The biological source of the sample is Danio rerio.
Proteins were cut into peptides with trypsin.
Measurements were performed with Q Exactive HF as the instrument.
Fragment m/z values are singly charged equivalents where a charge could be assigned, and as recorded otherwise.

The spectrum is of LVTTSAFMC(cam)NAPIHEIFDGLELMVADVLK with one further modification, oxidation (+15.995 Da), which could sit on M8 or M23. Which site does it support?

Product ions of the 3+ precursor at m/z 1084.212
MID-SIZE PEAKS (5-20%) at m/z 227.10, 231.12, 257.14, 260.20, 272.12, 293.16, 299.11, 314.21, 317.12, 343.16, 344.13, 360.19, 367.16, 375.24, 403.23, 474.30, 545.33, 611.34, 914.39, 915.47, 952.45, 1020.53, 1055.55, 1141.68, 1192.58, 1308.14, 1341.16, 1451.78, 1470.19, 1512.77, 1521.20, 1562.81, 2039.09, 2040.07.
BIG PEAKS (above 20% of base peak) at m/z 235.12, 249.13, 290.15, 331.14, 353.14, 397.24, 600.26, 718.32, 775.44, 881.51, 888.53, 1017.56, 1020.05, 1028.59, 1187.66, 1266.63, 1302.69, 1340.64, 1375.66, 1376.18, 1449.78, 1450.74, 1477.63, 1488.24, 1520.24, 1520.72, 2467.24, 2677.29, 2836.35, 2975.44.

For y9 at 1017.56, y11 at 1187.66 and y13 at 1449.78, M8 gives a match and placement on M23 gives none. site: M8 | peptide: LVTTSAFM(ox)C(cam)NAPIHEIFDGLELMVADVLK.

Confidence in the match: 0.99
Annotation: 260.20: y2, 314.21: b3, 397.24: b4-H2O, 474.30: y4, 545.33: y5, 775.44: y7, 888.53: y8, 1017.56: y9, 1020.05: y18^2, 1055.55: y19^2, 1187.66: y11, 1192.58: y21^2, 1302.69: y12, 1449.78: y13, 2039.09: y18, 2467.24: y22-CH4SO, 2836.35: y25